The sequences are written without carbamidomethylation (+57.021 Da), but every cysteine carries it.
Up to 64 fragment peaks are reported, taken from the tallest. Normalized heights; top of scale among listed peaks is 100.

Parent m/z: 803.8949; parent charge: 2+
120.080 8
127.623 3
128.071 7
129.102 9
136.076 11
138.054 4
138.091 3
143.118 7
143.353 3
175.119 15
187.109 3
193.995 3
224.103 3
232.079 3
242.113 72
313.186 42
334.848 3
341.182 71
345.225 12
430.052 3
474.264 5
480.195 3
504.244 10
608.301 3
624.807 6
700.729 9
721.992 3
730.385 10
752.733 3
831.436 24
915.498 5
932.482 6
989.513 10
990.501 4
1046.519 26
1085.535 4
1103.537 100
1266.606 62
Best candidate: (fo)-VNVYGGGTTGQAEAVR
Confidence: good
Mods: formylation on the N-terminus; Formula: C67H107N21O25; Theoretical neutral mass: 1605.7747 Da; Intensity explained: 86%; Cleavages seen: 12 of 15; From protein: Small ribosomal subunit protein uS9 (rpsI, A0A1M6R974); Organism: Flavobacterium johnsoniae; Order not shown by the fragments: G10-A12, A14-V15
Ions assigned: 128.071 b1, 136.076 immonium Y, 175.119 y1, 224.103 b2-H2O, 242.113 b2, 313.186 a3, 341.182 b3, 345.225 y3, 474.264 y4, 504.244 b4, 624.807 y13-H2O(2+), 730.385 y7, 831.436 y8, 932.482 y9, 989.513 y10, 1046.519 y11, 1085.535 y12-H2O, 1103.537 y12, 1266.606 y13

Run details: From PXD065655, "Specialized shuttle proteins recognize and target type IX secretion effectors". The sample comes from Flavobacterium johnsoniae. Proteolysis: trypsin. Note that the instrument was Q Exactive Plus. Multiply charged fragments may be listed at their singly charged m/z, since the data were charge-deconvoluted.